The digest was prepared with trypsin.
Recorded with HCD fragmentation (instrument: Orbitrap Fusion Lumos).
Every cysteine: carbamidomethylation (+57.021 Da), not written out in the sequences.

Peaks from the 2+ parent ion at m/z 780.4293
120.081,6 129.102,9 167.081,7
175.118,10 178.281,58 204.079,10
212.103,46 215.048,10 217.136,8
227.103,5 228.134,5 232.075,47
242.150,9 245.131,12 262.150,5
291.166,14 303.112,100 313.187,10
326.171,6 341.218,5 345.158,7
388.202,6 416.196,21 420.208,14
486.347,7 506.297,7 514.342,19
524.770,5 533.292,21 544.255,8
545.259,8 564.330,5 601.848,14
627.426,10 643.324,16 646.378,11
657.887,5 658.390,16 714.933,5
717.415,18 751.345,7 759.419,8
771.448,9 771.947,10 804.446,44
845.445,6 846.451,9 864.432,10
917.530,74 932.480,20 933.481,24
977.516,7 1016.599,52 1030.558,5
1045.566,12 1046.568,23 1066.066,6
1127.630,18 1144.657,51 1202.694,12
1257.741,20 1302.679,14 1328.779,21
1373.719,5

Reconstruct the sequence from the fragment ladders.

The precursor ion at m/z 780.4293 carries charge 2+, so its neutral mass is 1558.844 Da.

With water plus a proton (19.018) as the starting point, the y ladder from the C-terminus reads:
y(n) 291.166: +272.148 = an open gap
y(n) 420.208: +129.042 = E
y(n) 533.292: +113.084 = L/I
y(n) 646.378: +113.086 = L/I
y(n) 717.415: +71.037 = A
y(n) 804.446: +87.031 = S
y(n) 917.530: +113.084 = L/I
y(n) 1016.599: +99.069 = V
y(n) 1144.657: +128.058 = Q
y(n) 1257.741: +113.084 = L/I
y(n) 1328.779: +71.038 = A
Spacing between the final y ion and MH+: 231.07 = a gap that fits A + C(+57.02) (order open)

Here is the b series, read from the N-terminus and starting from a proton (1.007):
b2 232.075: +231.068 = a gap that fits A + C(+57.02) (order open)
b3 303.112: +71.037 = A
b4 416.196: +113.084 = L/I
b5 544.255: +128.059 = Q
b6 643.324: +99.069 = V

Result: (231.068 Da)ALQVLSALLE(272.148 Da), incomplete where a mass is shown. Each L may be isoleucine.

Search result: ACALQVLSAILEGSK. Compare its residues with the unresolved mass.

The gap of 231.068 is AC[Carbamidomethyl], calculated 231.068.
The gap of 272.148 is GSK, calculated 272.148.
The whole peptide comes to 1558.839 Da, against 1558.844 measured.

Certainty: very strong
Labelled peaks: [(291.166, "y3"), (420.208, "y4"), (533.292, "y5"), (646.378, "y6"), (717.415, "y7"), (804.446, "y8"), (917.530, "y9"), (1016.599, "y10"), (1144.657, "y11"), (1257.741, "y12"), (1328.779, "y13"), (232.075, "b2"), (303.112, "b3"), (416.196, "b4"), (544.255, "b5"), (643.324, "b6"), (129.102, "y1-H2O"), (1127.630, "y11-NH3"), (204.079, "a2"), (388.202, "a4"), (228.134, "int QV"), (242.150, "int LQ"), (313.187, "int ALQ"), (341.218, "int LQV"), (345.158, "int CAL")]